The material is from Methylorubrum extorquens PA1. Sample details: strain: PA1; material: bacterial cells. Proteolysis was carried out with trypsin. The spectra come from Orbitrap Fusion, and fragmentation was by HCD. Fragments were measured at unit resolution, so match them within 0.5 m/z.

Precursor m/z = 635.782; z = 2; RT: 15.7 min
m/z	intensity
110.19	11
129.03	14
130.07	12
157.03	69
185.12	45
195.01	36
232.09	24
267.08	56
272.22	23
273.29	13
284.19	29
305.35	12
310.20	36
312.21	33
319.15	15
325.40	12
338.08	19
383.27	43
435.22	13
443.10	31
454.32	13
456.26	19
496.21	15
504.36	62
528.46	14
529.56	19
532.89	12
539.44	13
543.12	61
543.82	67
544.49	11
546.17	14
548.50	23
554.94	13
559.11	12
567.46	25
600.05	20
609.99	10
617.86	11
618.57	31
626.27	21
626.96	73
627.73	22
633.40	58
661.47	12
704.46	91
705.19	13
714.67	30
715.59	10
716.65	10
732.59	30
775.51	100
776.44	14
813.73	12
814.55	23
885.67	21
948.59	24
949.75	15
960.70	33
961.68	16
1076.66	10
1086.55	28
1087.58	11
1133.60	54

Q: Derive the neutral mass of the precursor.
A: (m/z − 1.00728) × 2 = 1269.549 Da.

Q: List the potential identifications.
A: HGQTDWNAEGR (confidence 99%)

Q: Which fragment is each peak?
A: 232.09 y_2 | 546.17 y_5 | 732.59 y_6 | 948.59 y_8 | 1076.66 y_9 | 1133.60 y_10 | 567.46 y_10 2+ | 195.01 b_2 | 539.44 b_5 | 305.35 b_3-H2O | 626.96 prec-H2O 2+ | 949.75 y_8 13C

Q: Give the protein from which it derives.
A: Histidine phosphatase family protein (KEC54_24010, A0A1P8QNW5), residues 12 to 22.

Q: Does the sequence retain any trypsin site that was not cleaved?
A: No missed cleavages.

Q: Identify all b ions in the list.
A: b2 and b5.